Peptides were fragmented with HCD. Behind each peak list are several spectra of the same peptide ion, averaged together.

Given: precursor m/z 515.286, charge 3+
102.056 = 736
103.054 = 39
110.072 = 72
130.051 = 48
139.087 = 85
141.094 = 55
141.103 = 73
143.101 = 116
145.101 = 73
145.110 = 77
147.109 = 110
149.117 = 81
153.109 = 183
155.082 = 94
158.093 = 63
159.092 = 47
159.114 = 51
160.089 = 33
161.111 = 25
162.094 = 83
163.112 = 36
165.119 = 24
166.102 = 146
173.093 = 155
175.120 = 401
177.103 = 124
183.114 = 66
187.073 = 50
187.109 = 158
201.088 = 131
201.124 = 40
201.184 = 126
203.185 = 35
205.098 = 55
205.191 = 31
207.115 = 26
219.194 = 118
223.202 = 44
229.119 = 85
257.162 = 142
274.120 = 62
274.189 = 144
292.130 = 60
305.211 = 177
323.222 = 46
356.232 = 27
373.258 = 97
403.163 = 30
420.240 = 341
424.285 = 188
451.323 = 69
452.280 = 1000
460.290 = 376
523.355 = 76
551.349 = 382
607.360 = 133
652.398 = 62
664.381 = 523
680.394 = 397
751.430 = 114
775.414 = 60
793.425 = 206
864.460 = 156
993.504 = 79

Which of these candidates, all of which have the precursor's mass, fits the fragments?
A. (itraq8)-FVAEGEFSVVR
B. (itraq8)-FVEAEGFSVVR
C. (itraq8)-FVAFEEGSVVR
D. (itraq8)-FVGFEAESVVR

Candidate B, (itraq8)-FVEAEGFSVVR. Looking at matched b and y ions, we get 10 for A, 13 for B, 8 for C and 7 for D.

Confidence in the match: firm, 99%
Fragment assignments:
- y1, 175.120
- y2, 274.189
- y3, 373.258
- y4, 460.290
- y5, 607.360
- y6, 664.381
- y7, 793.425
- y8, 864.460
- y9, 993.504
- b1, 452.280
- b2, 551.349
- b3, 680.394
- b4, 751.430
- y1-17, 158.093
- y2-17, 257.162
- y3-17, 356.232
- y7-18, 775.414
- a1, 424.285
- a2, 523.355
- a3, 652.398
- int SV-28, 159.114
- int EA-28, 173.093
- int GF-28, 177.103
- int EG, 187.073
- int SV, 187.109
- int EA, 201.088
- int VE-28, 201.124
- int GF, 205.098
- int VE, 229.119
- int GFS-18, 274.120
- int GFS, 292.130
- immonium E, 102.056
- whole tag, 305.211